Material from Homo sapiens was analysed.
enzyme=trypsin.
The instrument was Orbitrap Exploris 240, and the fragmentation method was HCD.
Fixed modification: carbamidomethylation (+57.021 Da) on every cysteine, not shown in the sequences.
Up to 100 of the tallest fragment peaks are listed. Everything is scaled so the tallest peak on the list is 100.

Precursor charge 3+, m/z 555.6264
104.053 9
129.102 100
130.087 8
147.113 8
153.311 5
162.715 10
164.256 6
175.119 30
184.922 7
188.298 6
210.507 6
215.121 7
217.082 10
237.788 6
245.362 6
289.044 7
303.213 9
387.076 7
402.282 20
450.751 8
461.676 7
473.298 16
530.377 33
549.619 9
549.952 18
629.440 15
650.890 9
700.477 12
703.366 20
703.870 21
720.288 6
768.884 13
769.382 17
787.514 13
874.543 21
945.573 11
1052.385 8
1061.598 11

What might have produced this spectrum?
* KMDETDASSAVKVKR: 99%

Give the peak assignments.
| m/z | ion |
|---|---|
| 175.119 | y1 |
| 303.213 | y2 |
| 402.282 | y3 |
| 530.377 | y4 |
| 629.440 | y5 |
| 700.477 | y6 |
| 787.514 | y7 |
| 874.543 | y8 |
| 945.573 | y9 |
| 473.298 | y9 2+ |
| 703.366 | y13 2+ |
| 768.884 | y14 2+ |
| 720.288 | b6 |
| 549.619 | precursor-H2O 3+ |
| 549.952 | precursor-NH3 3+ |
| 217.082 | int TD |
| 104.053 | imm M |
| 703.870 | y13 2+ isotope |
| 769.382 | y14 2+ isotope |

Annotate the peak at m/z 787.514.
m/z 787.514, ion y7, the last 7 residues (SAVKVKR), charge 1+.

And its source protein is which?
TAR DNA-binding protein 43 (TARDBP, Q13148), residues 84 to 98.

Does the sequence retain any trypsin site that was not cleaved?
n = 3; after K1, K12 and K14.